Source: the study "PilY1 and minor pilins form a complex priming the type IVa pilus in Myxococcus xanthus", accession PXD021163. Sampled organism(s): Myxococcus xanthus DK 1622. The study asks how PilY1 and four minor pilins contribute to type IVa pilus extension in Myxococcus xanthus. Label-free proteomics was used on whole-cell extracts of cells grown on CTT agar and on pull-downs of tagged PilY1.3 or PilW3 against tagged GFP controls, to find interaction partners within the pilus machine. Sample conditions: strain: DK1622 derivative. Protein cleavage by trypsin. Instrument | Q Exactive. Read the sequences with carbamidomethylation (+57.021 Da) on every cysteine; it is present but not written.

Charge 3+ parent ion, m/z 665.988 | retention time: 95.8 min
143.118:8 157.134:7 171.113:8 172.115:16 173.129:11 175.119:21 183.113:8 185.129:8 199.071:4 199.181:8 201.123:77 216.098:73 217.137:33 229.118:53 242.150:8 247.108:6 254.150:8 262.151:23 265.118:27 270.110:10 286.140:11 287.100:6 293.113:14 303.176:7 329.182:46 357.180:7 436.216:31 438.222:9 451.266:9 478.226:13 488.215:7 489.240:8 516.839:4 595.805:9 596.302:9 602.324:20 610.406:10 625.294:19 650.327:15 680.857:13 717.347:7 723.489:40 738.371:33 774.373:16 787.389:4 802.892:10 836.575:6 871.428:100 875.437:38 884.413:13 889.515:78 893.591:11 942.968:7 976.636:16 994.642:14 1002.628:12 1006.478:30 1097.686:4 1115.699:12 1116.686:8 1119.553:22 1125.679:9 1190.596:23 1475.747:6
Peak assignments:
* 201.123 = a2
* 229.118 = b2
* 875.437 = y7
* 1006.478 = y8
* 262.151 = y2
* 1190.596 = y10
* 1119.553 = y9
* 175.119 = y1
* 625.294 = y5
* 680.857 = y12^2
* 478.226 = y4
* 286.140 = int DGL
* 802.892 = y14^2
* 596.302 = y10^2 iso1
* 595.805 = y10^2
* 438.222 = y7^2
* 242.150 = int GLA
* 357.180 = int DGLA
First choice: VEYEDGLALMHLFSESR (confidence 0.99)
Molecular formula: C88H134N22O29S | Explained intensity: 33% | From protein: Octanoyltransferase (lipB, Q9X6X4) | Location: 12-28 | Protein's organism: Myxococcus xanthus | Neutral mass: 1994.942 Da | Order not fixed by the main ion series: V1-E2, E4-D5, G6-L7, H11-L12, S14-E15